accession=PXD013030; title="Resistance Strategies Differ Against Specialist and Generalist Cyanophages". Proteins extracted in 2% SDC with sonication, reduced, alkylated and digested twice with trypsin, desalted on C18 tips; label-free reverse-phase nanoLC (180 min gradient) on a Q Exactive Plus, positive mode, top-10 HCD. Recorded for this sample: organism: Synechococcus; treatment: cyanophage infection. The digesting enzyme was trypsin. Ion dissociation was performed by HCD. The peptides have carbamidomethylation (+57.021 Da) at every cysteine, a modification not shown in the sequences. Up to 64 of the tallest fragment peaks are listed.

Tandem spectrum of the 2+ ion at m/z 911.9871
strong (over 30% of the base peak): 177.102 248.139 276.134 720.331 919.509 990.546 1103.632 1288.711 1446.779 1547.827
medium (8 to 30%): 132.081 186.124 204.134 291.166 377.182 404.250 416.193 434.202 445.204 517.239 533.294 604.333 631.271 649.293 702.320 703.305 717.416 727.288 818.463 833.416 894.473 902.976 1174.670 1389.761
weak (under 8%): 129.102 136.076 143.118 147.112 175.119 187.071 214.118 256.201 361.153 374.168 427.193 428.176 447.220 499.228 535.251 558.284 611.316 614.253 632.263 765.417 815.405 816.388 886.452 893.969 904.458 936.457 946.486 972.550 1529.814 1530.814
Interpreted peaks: none made
Ranked matches: no reliable match
Precursor neutral mass: 1821.960 Da